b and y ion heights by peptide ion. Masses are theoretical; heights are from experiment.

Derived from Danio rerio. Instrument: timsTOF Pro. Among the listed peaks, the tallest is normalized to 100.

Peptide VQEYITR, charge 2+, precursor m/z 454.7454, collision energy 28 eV
228.134/16 (b2)
276.167/15 (y2)
357.177/15 (b3)
389.251/20 (y3)
552.314/51 (y4)
681.357/100 (y5)
809.415/6 (y6)

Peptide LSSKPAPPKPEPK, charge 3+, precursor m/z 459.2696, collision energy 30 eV
244.166/15 (y2)
292.674/36 (b6^2)
341.200/25 (b7^2)
348.208/31 (y6^2)
373.208/23 (y3)
396.734/72 (y7^2)
416.250/11 (b4)
470.261/100 (y4)
480.779/38 (y9^2)
513.303/28 (b5)
544.827/29 (y10^2)
584.340/59 (b6)
588.343/5 (y11^2)
598.356/20 (y5)
631.859/21 (y12^2)
681.393/56 (b7)
695.409/44 (y6)
792.461/66 (y7)
863.499/43 (y8)
960.551/24 (y9)

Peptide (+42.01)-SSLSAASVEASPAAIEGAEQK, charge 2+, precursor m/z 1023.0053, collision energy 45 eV
275.171/30 (y2)
330.166/41 (b3)
404.214/22 (y3)
417.198/100 (b4)
475.251/54 (y4)
488.235/31 (b5)
532.273/21 (y5)
559.272/82 (b6)
646.304/14 (b7)
661.315/24 (y6)
745.373/12 (b8)
774.399/13 (y7)
845.436/19 (y8)
874.415/23 (b9)
916.473/6 (y9)
945.452/13 (b10)
1013.526/15 (y10)
1032.484/32 (b11)
1100.558/12 (y11)
1171.595/8 (y12)
1300.638/14 (y13)
1486.738/29 (y15)

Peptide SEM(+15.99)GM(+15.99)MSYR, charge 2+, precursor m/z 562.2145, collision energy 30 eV
338.182/69 (y2)
364.117/50 (b3)
421.139/60 (b4)
425.214/57 (y3)
556.255/64 (y4)
568.174/100 (b5)
703.290/16 (y5)
760.312/76 (y6)

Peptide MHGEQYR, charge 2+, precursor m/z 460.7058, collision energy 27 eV
269.107/8 (b2)
326.128/6 (b3)
338.182/6 (y2)
455.171/8 (b4)
466.241/17 (y3)
583.229/5 (b5)
595.283/14 (y4)
652.305/100 (y5)
746.293/2 (b6)
789.364/16 (y6)

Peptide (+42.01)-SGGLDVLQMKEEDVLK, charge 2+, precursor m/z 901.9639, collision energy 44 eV
187.071/3 (b2)
244.093/10 (b3)
260.197/29 (y2)
357.177/54 (b4)
359.265/31 (y3)
472.204/100 (b5)
474.292/19 (y4)
571.272/78 (b6)
603.335/21 (y5)
684.356/41 (b7)
732.377/25 (y6)
812.415/10 (b8)
860.472/33 (y7)
943.455/11 (b9)
991.513/27 (y8)
1071.550/2 (b10)
1119.571/18 (y9)
1200.593/5 (b11)
1232.656/21 (y10)
1329.635/5 (b12)
1331.724/4 (y11)
1444.662/6 (b13)
1446.751/7 (y12)
1543.731/3 (b14)
1656.815/2 (b15)

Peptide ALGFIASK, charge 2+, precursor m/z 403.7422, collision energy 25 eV
234.145/28 (y2)
305.182/59 (y3)
389.218/5 (b4)
418.266/34 (y4)
502.302/35 (b5)
565.334/31 (y5)
622.356/100 (y6)
735.440/23 (y7)

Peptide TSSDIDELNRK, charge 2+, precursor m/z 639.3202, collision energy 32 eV
303.214/100 (y2)
391.146/45 (b4)
417.257/43 (y3)
504.230/28 (b5)
530.341/63 (y4)
619.257/57 (b6)
659.383/63 (y5)
774.410/39 (y6)
887.495/49 (y7)
1002.521/24 (y8)
1089.553/39 (y9)
1176.585/10 (y10)

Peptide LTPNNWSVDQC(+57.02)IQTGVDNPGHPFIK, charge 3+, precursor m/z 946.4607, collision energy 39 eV
215.139/49 (b2)
455.251/100 (y8^2)
504.318/71 (y4)
562.298/61 (y10^2)
641.333/25 (y12^2)
641.377/11 (y5)
698.398/50 (y6)
726.357/46 (b6)
795.451/57 (y7)
905.949/24 (y16^2)
909.494/23 (y8)
912.457/26 (b8)
1024.521/42 (y9)
1027.484/11 (b9)
1056.513/93 (y19^2)
1149.552/46 (y20^2)
1180.611/11 (y11)
1206.574/43 (y21^2)
1263.595/60 (y22^2)
1312.122/37 (y23^2)
1315.574/25 (b11)

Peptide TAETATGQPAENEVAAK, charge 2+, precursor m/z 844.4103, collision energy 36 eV
289.187/61 (y3)
302.135/49 (b3)
388.255/28 (y4)
403.182/70 (b4)
474.219/52 (b5)
517.298/31 (y5)
575.267/34 (b6)
631.341/21 (y6)
632.289/21 (b7)
760.347/33 (b8)
760.384/21 (y7)
857.400/5 (b9)
928.437/5 (b10)
928.473/100 (y9)
1056.532/34 (y10)
1057.480/12 (b11)
1113.553/27 (y11)
1214.601/24 (y12)
1285.638/19 (y13)
1399.634/22 (b14)

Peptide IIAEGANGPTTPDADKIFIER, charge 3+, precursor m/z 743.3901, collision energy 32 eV
298.213/48 (b3)
304.162/26 (y2)
417.246/47 (y3)
427.255/11 (b4)
496.282/76 (y8^2)
555.314/100 (b6)
564.314/33 (y4)
602.322/55 (y10^2)
652.846/98 (y11^2)
669.357/56 (b7)
677.398/64 (y5)
726.378/15 (b8)
751.896/31 (y13^2)
776.386/61 (b16^2)
780.407/27 (y14^2)
805.493/28 (y6)
823.431/14 (b9)
837.428/52 (y15^2)
872.947/68 (y16^2)
901.458/15 (y17^2)
906.462/22 (b18^2)
924.479/11 (b10)
965.979/40 (y18^2)
991.557/11 (y8)
1001.497/39 (y19^2)
1025.526/55 (b11)
1058.039/49 (y20^2)
1106.584/38 (y9)
1203.637/25 (y10)
1304.684/14 (y11)